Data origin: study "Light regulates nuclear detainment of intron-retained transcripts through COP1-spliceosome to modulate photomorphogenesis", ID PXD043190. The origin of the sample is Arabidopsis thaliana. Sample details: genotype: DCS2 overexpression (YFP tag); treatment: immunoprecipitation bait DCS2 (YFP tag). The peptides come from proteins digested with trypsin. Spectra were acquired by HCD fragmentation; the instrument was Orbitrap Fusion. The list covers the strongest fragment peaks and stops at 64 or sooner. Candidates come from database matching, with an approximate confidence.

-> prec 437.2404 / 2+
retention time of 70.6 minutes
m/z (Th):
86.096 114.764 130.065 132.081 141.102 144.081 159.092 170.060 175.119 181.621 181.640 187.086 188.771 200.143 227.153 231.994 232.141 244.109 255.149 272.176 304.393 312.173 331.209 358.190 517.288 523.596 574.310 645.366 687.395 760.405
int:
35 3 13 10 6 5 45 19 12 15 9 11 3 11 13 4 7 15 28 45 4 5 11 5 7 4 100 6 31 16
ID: WIGWVGR (0.99)
Formula: C43H60N12O8; Calculated monoisotopic mass: 872.4657 Da; Explained intensity: 62%; Bond coverage: 6 of 6; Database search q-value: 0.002; Precursor neutral mass: 872.466 Da
Peaks accounted for: 86.096 immonium L/I | 159.092 immonium W | 175.119 y1 | 232.141 y2 | 244.109 int(GW) | 272.176 a2 | 331.209 y3 | 517.288 y4 | 574.310 y5 | 687.395 y6